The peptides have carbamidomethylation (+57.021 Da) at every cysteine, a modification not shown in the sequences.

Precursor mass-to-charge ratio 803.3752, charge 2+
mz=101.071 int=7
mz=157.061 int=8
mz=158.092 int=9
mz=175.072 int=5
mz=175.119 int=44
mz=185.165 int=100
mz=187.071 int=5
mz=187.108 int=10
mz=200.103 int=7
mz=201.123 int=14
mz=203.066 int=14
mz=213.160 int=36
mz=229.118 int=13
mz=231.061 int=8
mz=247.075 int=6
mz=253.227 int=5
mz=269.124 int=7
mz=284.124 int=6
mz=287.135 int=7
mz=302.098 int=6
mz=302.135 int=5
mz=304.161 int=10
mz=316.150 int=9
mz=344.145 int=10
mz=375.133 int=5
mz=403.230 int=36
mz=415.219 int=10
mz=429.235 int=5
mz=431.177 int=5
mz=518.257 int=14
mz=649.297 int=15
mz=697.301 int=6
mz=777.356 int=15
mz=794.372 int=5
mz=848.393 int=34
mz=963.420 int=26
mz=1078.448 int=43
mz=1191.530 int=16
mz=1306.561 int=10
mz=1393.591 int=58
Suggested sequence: LVSDLDDAQMDVER
Probability correct: 0.99
Next best: none found
Modified residues: none | Mass error: +0.4 ppm | Bonds covered: 12 of 13 | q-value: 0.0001 | Measured neutral mass: 1604.736 Da
Ion assignments: [(101.071, "imm(Q)"), (158.092, "y1-NH3"), (175.072, "SD-CO internal"), (175.119, "y1"), (185.165, "a2"), (187.071, "DA internal"), (187.108, "VS internal"), (200.103, "AQ internal"), (201.123, "DL-CO internal"), (203.066, "SD internal"), (213.160, "b2"), (229.118, "DL internal"), (231.061, "DD internal"), (247.075, "MD internal"), (284.124, "VSD-H2O internal"), (287.135, "y2-NH3"), (302.098, "DDA internal"), (302.135, "VSD internal"), (304.161, "y2"), (316.150, "SDL internal"), (344.145, "DLD internal"), (375.133, "QMD internal"), (403.230, "y3"), (415.219, "b4"), (431.177, "SDLD internal"), (518.257, "y4"), (649.297, "y5"), (697.301, "y12 2+"), (777.356, "y6"), (794.372, "p-H2O 2+"), (848.393, "y7"), (963.420, "y8"), (1078.448, "y9"), (1191.530, "y10"), (1306.561, "y11"), (1393.591, "y12")]

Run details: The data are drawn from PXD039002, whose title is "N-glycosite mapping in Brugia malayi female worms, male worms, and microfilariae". The sample was prepared from Brugia malayi. The sample: material: whole worms; time: adult male; treatment: PNGase F deglycosylation in 18O water; extract: total tryptic peptides (no enrichment). Digested with trypsin. Recorded on Q Exactive.